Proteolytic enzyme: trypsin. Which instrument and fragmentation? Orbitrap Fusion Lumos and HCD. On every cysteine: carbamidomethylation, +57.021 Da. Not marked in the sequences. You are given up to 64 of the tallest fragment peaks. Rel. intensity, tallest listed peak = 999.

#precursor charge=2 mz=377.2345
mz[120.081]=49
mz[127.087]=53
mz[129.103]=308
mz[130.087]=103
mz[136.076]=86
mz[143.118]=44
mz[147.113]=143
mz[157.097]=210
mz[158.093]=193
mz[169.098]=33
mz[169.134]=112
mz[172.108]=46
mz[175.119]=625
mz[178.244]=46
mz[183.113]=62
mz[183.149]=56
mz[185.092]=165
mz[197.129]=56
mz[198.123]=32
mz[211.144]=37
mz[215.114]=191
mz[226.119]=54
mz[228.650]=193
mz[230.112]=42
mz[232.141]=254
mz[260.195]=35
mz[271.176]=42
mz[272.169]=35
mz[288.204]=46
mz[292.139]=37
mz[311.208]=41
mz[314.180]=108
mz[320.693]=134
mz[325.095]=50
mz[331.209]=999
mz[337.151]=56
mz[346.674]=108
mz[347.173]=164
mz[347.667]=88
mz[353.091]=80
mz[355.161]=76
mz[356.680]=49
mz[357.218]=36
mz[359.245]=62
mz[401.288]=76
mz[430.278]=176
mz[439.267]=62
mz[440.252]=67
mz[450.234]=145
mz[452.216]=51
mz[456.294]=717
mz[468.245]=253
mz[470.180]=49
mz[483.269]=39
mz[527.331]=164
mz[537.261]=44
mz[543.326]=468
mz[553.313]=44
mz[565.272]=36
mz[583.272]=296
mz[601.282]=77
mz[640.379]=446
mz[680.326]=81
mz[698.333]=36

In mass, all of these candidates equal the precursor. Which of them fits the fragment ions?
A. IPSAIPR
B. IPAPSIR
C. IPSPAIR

C - IPSPAIR.

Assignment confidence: 99%
Annotation: 175.12 (y1), 288.20 (y2), 359.25 (y3), 456.29 (y4), 228.65 (y4^2+), 543.33 (y5), 272.17 (y5^2+), 640.38 (y6), 320.69 (y6^2+), 211.14 (b2), 158.09 (y1-NH3), 271.18 (y2-NH3), 439.27 (y4-NH3), 183.15 (a2)